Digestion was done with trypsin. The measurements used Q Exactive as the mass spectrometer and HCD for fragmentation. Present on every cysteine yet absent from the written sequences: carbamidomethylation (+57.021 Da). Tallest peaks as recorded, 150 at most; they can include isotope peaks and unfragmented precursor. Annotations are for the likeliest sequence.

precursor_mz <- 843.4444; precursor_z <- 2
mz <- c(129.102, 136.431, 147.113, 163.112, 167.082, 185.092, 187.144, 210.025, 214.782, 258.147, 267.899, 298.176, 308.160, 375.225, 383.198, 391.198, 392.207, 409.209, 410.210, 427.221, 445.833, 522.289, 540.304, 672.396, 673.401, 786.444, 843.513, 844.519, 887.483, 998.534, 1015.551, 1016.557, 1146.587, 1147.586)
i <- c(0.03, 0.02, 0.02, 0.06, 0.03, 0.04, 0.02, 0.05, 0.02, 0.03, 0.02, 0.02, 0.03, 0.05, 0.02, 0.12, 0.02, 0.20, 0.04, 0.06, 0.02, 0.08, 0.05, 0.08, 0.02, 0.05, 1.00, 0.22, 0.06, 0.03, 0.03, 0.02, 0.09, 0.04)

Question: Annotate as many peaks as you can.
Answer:
m/z 147.113: y1
m/z 375.225: y3
m/z 672.396: y6
m/z 786.444: y7
m/z 887.483: y8
m/z 1015.551: y9
m/z 1146.587: y10
m/z 427.221: b4
m/z 540.304: b5
m/z 129.102: y1-H2O
m/z 258.147: y2-H2O
m/z 308.160: b3-H2O
m/z 409.209: b4-H2O
m/z 522.289: b5-H2O
m/z 298.176: a3
m/z 167.082: int(PS-H2O)
m/z 185.092: int(PS)
m/z 410.210: b4-H2O iso1
m/z 673.401: y6 iso1
m/z 1016.557: y9 iso1
m/z 1147.586: y10 iso1

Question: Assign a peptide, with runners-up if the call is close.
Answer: [Gln->pyro-Glu]-QITTLMQTNPSIVEK
Confidence in the match: 99%

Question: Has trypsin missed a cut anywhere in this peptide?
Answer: Missed cleavages: none.

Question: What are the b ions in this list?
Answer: b4 and b5.